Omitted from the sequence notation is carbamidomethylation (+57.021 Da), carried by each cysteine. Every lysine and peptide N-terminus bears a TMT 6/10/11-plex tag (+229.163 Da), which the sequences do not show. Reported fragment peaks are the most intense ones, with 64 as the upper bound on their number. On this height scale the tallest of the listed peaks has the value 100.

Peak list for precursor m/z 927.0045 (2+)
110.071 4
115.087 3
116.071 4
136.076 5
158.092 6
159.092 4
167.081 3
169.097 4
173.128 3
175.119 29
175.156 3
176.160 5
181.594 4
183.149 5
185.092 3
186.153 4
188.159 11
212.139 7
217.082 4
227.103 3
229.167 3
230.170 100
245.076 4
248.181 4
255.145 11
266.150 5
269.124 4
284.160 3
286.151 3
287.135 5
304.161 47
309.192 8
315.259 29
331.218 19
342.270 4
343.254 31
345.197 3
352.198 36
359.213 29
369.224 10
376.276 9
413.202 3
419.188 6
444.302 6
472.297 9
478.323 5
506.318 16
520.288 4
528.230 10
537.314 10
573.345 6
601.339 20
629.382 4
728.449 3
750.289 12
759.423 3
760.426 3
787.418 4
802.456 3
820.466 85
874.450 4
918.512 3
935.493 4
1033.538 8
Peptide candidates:
- IYPLSDDPSVPAPPR (confidence 99%)
Formula: C82[13C]4H134N19[15N]O25
Theoretical neutral mass: 1851.9934 Da
Precursor mass error: +0.6 ppm
Bonds covered: 7 of 14
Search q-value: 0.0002
Observed mass: 1851.994 Da
Order not shown by the fragments: P3-D6, P8-V10, P11-A12
Interpreted peaks:
ion	m/z
Y immonium	136.076
y1-NH3	158.092
int. PS-H2O	167.081
int. PA	169.097
y1	175.119
int. PS	185.092
cleaved tag	230.170
y2-NH3	255.145
int. PAP	266.150
int. PSV	284.160
a1	315.259
b1	343.254
y3-NH3	352.198
y3	369.224
int. PLSD	413.202
a2	478.323
b2	506.318
y5-NH3	520.288
int. PLSDD	528.230
y5	537.314
y8-H2O	802.456
y8	820.466
b6	918.512
y9	935.493
b7	1033.538
Likely interfering peptide: EIEWSLDSEDDER, 2+, precursor 926.43. Ions: y2 304.161, y3 419.188, b2 472.297, b3 601.339, y6 750.289, b4 787.418, b5 874.450

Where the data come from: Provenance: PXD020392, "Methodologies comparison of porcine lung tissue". The sample was obtained from Sus scrofa domesticus. Experimental condition: material: lung tissue; tmt mix: control and hydrogen sulfide inhalation lung samples; fraction: fraction 4. Proteins were proteolysed with trypsin. Spectra were acquired by HCD fragmentation; the instrument was Orbitrap Fusion Lumos.